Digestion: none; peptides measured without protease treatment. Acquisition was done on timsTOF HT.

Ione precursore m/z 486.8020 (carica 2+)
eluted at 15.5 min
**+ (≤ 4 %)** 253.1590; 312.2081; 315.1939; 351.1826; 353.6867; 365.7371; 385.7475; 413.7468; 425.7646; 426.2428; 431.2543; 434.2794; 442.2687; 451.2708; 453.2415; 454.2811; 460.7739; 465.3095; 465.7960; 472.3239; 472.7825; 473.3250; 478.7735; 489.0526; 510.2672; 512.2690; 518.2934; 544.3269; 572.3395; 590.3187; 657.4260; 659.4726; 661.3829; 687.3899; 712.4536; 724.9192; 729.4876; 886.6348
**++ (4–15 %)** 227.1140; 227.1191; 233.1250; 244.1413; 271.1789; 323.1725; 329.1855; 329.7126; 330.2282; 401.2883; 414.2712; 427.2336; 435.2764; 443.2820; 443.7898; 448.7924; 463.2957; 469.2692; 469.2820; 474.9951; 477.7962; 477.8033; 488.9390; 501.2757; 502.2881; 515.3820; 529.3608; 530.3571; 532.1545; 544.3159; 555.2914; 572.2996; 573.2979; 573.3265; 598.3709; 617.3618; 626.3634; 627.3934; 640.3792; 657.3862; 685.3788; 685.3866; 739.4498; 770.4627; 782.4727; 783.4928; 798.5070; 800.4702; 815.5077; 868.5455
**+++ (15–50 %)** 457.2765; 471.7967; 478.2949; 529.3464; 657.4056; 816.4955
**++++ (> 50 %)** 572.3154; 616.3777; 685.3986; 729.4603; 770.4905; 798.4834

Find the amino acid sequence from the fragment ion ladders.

The precursor sits at m/z 486.8020 with charge 2+, so the neutral mass is 971.589 Da.

y series, reading in from the C-terminus, initial value water plus a proton (19.018):
y(n) 401.2883: +382.2705 = a gap that this step does not resolve
y(n) 472.3239: +71.0356 = A
y(n) 529.3464: +57.0225 = G
y(n) 616.3777: +87.0313 = S
y(n) 729.4603: +113.0826 = L/I
Interval from the last y ion to the full peptide (MH+): 243.14 = maybe D + K, or R + S; order not shown

b ions in order from the N-terminus, measured from a proton (1.007):
b2 244.1413: +243.1340 = maybe D + K, or R + S; order not shown
b(n) 501.2757: +257.1344 = maybe A + W, or E + K, or R + T; order not shown
b(n) 572.3154: +71.0397 = A
b(n) 685.3986: +113.0832 = L/I
b(n) 798.4834: +113.0848 = L/I
MH+ - H2O - last b ion: 156.10 = R

That gives <243.1340>LSGALLR; these steps do not settle the rest. Leu and Ile weigh the same, so both are written L.

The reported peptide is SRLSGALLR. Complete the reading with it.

- SR: calculated 243.133, observed 243.1340
The peptide's calculated mass is 971.588 Da.

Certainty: very high
Peak assignments: {"685.3986": "b7", "729.4603": "y7", "616.3777": "y6", "798.4834": "b8", "572.3154": "b6", "770.4905": "a8", "529.3464": "y5", "657.4056": "a7", "227.1140": "b2-NH3", "271.1789": "y2-NH3", "477.7962": "precursor-H2O++", "501.2757": "b5", "598.3709": "y6-H2O", "443.2820": "y8++", "401.2883": "y3", "244.1413": "b2", "555.2914": "b6-NH3", "427.2336": "b4-NH3", "434.2794": "y8-H2O++", "472.3239": "y4", "426.2428": "b4-H2O"}